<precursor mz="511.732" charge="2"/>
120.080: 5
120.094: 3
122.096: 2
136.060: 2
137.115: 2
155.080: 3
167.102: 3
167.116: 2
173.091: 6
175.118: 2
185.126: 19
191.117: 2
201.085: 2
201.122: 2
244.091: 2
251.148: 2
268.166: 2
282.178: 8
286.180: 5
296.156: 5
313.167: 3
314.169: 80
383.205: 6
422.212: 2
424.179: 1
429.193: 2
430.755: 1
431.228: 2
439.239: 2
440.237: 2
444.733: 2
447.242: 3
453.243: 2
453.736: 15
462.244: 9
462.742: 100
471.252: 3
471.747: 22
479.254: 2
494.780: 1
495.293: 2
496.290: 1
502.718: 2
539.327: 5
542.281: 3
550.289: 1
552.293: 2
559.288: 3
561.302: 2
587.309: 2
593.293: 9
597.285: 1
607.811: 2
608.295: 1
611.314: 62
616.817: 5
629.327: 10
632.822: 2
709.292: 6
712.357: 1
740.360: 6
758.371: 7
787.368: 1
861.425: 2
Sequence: R[Label:13C(6)15N(4)]FS[Phospho]LDER[Label:13C(6)15N(4)] [90%]; alternatively R[Label:13C(6)15N(4)]S[Phospho]FLDER[Label:13C(6)15N(4)] [10%]
The order of two neighbouring residues is in doubt.
PTMs: a heavy SILAC label on R1, phosphorylation on S3 and a heavy SILAC label on R7
Chemical formula: C27[13C]12H64N5[15N]8O16P
From protein: Lysine-specific demethylase 3B (KDM3B, Q7LBC6)
Location: 796-802
Neutral mass: 1021.449 Da
Fragment annotation (best match): immonium F 120.080, y1-H2O 167.116, y1 185.126, y2-H2O 296.156, y2 314.169, b3-H3PO4 383.205, y3 429.193, parent-H3PO4²⁺ 462.742, b4-H3PO4 496.290, parent-H2O²⁺ 502.718, y4 542.281, b5-H3PO4 611.314, b5 709.292, b6-H3PO4 740.360, y6-H3PO4 758.371

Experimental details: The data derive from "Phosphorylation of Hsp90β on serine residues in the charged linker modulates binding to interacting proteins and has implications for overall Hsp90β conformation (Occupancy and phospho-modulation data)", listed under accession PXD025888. The analysed material came from Homo sapiens. Instrument | Orbitrap Fusion.